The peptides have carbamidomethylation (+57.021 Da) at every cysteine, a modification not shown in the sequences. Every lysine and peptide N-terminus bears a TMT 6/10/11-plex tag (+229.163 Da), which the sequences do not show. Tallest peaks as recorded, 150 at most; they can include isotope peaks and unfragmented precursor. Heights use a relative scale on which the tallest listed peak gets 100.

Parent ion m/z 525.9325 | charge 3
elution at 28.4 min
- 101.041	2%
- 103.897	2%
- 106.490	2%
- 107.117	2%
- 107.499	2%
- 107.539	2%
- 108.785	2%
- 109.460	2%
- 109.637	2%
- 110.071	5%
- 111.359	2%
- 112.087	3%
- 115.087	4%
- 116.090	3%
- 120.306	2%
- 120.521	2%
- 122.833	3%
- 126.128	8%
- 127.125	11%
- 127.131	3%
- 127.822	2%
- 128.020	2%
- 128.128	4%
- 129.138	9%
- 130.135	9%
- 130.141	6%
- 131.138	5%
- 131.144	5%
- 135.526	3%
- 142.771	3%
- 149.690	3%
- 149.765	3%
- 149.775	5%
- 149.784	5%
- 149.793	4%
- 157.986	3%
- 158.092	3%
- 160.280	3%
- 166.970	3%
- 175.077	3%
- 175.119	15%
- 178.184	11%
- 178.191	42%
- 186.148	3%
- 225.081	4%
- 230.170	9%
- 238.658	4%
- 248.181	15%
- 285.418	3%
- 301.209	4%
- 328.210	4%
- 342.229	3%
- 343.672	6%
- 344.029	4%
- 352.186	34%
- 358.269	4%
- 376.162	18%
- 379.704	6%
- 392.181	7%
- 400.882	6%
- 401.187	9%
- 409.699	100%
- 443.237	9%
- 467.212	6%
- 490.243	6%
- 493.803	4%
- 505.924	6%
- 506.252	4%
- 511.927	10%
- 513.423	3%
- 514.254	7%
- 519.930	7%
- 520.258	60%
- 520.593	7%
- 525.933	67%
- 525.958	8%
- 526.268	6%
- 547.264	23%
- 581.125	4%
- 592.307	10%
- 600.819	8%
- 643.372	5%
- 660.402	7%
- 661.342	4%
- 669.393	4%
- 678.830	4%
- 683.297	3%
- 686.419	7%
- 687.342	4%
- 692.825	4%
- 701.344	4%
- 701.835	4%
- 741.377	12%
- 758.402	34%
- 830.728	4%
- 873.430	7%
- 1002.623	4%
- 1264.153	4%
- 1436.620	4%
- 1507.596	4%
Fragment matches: 175.119 [y1], 490.243 [y3], 547.264 [y4], 352.186 [y5²⁺], 409.699 [y6²⁺], 467.212 [y7²⁺], 643.372 [b4], 758.402 [b5], 379.704 [b5²⁺], 873.430 [b6], 592.307 [b9²⁺], 701.344 [b10²⁺], 158.092 [y1-NH3], 376.162 [y2-NH3], 343.672 [y5-NH3²⁺], 401.187 [y6-NH3²⁺], 741.377 [b5-NH3], 692.825 [b10-NH3²⁺], 519.930 [precursor-H2O³⁺], 520.258 [precursor-NH3³⁺], 525.933 [precursor³⁺], 112.087 [immonium R-NH3], 230.170 [whole tag], 126.128 [reporter ion], 127.125 [reporter ion], 127.131 [reporter ion], 128.128 [reporter ion], 129.138 [reporter ion], 130.135 [reporter ion], 130.141 [reporter ion], 131.138 [reporter ion], 131.144 [reporter ion], 520.593 [precursor-NH3³⁺ isotope], 526.268 [precursor³⁺ isotope]
ID: RGAEDDRGPW[Dioxidation]R 0.90
Modified residues: dioxidation on W10; Elemental formula: C62[13C]4H103N22[15N]O22; Backbone bonds with an ion: 7 of 10; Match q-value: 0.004; Observed mass: 1574.776 Da

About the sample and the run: Organism of origin: Homo sapiens. Proteins were subjected to digestion with trypsin. Instrument and fragmentation method: Q Exactive, HCD.